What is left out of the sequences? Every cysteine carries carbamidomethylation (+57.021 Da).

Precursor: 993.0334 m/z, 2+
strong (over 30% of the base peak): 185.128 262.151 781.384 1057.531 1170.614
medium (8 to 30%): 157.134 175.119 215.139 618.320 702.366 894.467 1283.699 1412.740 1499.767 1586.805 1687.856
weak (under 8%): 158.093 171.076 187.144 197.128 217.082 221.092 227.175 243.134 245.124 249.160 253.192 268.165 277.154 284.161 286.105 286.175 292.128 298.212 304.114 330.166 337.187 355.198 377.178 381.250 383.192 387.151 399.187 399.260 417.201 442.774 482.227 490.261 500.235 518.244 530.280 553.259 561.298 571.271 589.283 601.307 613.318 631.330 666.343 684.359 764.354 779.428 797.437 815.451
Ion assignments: [(262.151, "y2"), (1057.531, "y9"), (1170.614, "y10"), (781.384, "y7"), (185.128, "b2"), (894.467, "y8"), (1283.699, "y11"), (618.320, "y6"), (1586.805, "y14"), (157.134, "a2"), (1499.767, "y13"), (215.139, "internal-LT"), (1687.856, "y15"), (1412.740, "y12"), (175.119, "y1"), (702.366, "b7"), (298.212, "b3"), (684.359, "b7-H2O"), (377.178, "y3"), (286.175, "internal-ALT"), (158.093, "y1-NH3"), (815.451, "b8"), (268.165, "internal-ALT-H2O"), (245.124, "y2-NH3"), (417.201, "internal-SSEL"), (399.260, "b4"), (797.437, "b8-H2O"), (286.105, "internal-SSE-H2O"), (330.166, "internal-SEL"), (197.128, "internal-LT-H2O"), (292.128, "internal-YGA"), (381.250, "b4-H2O"), (277.154, "internal-LY"), (561.298, "y5"), (249.160, "internal-LY-CO"), (764.354, "y7-NH3"), (217.082, "internal-SE"), (490.261, "y4"), (243.134, "internal-EL"), (304.114, "internal-SSE"), (227.175, "internal-LL"), (221.092, "internal-YG"), (187.144, "internal-LT-CO")]
Top hit: IALTSSELLYIYGALDSR
Reliability: confident
Runners-up: none in contention
Mods: none; Molecular formula: C90H145N21O29; Monoisotopic mass: 1984.0517 Da; Backbone bonds with an ion: 16 of 17; Source protein: Poly(A) RNA polymerase, mitochondrial (MTPAP, Q9NVV4); Location: 332-349; Neutral mass: 1984.052 Da

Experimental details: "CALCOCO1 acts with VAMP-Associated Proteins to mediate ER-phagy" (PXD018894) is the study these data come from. The biological source of the sample is Homo sapiens. Sample details: strain: Flp-In T-REx HEK293; material: cell lysate; genotype: stable expression of EGFP-CALCOCO1; treatment: bait: EGFP-CALCOCO1; extract: GFP immunoprecipitate. The sample was digested using trypsin. Acquired on Q Exactive with HCD.